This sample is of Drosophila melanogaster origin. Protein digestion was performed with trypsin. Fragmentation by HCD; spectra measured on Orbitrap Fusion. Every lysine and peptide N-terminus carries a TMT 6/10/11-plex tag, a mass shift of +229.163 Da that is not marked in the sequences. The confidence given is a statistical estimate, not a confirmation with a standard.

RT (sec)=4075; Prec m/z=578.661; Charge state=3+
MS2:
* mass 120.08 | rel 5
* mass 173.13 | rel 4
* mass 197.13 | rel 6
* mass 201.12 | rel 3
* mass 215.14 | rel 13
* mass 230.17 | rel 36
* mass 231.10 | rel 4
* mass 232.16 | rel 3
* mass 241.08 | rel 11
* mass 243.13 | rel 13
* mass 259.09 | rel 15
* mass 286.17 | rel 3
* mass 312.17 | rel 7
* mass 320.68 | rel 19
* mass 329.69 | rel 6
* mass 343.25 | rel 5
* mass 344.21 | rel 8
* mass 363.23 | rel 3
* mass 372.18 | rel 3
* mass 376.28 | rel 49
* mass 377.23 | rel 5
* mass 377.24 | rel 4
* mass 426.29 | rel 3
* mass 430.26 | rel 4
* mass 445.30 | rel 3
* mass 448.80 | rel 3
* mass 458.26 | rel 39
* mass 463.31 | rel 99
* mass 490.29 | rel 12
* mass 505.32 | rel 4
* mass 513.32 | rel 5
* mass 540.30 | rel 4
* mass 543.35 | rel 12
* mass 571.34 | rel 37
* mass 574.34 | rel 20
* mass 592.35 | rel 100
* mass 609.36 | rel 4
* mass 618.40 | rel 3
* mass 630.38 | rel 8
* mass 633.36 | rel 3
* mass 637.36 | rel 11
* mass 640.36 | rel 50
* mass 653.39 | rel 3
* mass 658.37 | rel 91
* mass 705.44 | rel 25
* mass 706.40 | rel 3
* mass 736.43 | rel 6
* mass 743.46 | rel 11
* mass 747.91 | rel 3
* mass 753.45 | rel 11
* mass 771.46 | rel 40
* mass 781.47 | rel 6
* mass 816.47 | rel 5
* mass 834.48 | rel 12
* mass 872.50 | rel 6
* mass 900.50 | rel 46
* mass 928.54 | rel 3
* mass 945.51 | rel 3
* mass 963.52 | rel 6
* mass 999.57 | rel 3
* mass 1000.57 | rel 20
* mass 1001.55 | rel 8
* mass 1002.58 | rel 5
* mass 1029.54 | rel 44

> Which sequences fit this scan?
NNLSIEEIESK
Confidence: firm

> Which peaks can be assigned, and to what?
173.13 internal LS-CO, 201.12 internal LS, 215.14 internal IE-CO, 230.17 tag ion, 231.10 internal EE-CO, 232.16 y2++, 241.08 internal EE-H2O, 243.13 internal IE, 259.09 internal EE, 344.21 b1+, 372.18 internal IEE, 376.28 y1+, 430.26 a2+, 445.30 y2-H2O+, 458.26 b2+, 463.31 y2+, 543.35 a3+, 571.34 b3+, 574.34 y3-H2O+, 592.35 y3+, 630.38 a4+, 640.36 b4-H2O+, 658.37 b4+, 705.44 y4+, 743.46 a5+, 753.45 b5-H2O+, 771.46 b5+, 816.47 y5-H2O+, 834.48 y5+, 872.50 a6+, 900.50 b6+, 945.51 y6-H2O+, 963.52 y6+, 1001.55 a7+, 1029.54 b7+

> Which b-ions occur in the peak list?
b1, b2, b3, b4, b5, b6 and b7.